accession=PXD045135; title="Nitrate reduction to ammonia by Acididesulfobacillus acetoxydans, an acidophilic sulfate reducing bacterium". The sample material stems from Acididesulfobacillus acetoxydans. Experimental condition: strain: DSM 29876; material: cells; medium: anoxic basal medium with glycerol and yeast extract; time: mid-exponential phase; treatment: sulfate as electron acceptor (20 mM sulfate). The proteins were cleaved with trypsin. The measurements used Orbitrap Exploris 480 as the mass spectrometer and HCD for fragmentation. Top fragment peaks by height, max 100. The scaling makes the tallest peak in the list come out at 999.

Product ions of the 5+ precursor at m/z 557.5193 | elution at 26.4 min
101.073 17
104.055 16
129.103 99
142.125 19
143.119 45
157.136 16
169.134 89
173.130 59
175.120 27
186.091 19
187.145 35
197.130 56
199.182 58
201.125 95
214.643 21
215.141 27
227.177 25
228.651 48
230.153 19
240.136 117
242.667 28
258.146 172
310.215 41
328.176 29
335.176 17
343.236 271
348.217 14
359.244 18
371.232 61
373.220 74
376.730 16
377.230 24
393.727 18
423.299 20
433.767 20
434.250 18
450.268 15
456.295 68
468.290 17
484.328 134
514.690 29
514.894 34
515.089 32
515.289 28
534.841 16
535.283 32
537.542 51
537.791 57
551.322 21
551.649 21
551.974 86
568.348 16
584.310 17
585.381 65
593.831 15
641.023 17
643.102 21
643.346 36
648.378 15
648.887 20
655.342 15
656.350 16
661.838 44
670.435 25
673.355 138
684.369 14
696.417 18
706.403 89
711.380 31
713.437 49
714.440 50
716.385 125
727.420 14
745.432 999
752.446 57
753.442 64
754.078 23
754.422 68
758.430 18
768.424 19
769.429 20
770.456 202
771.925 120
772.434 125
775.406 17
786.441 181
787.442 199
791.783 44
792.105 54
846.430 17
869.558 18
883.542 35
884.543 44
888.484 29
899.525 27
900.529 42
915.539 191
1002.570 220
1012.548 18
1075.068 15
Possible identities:
1. LTPVLLPESERADYMAKAKTLPAIR [very likely, 90%]
Modifications: none
Formula: C125H211N33O36S
Monoisotopic mass: 2782.5415 Da
Share of listed intensity explained: 11%
Bond coverage: 12 of 24
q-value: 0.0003
Source protein: Sulfate adenylyltransferase (sat, A0A8S0WL52)
Species: Acididesulfobacillus acetoxydans
Neutral mass: 2782.560 Da
Order not fixed by the main ion series: L1-T2, P3-V4, P7-E8, S9-D13, Y14-M15, A16-K17, A18-K19, T20-L21, A23-I24
What each peak is: 716.385: y19+++, 456.295: y4+, 197.130: b2-H2O+, 228.651: y4++, 791.783: y21+++, 187.145: a2+, 514.894: y23^5 iso1, 711.380: b13++, 514.690: y23^5, 215.141: b2+, 175.120: y1+, 670.435: y6+, 754.078: y20+++, 359.244: y3+, 869.558: y8+, 641.023: y17+++, 104.055: imm. M, 534.841: y10++
Another precursor seems to contribute: ISGIPITVGMK, charge 2, m/z 558.33; its peaks: 201.125: b2+, 258.146: b3+, 335.176: y3+, 371.232: b4+, 648.378: y6+, 745.432: y7+, 915.539: y9+, 1002.570: y10+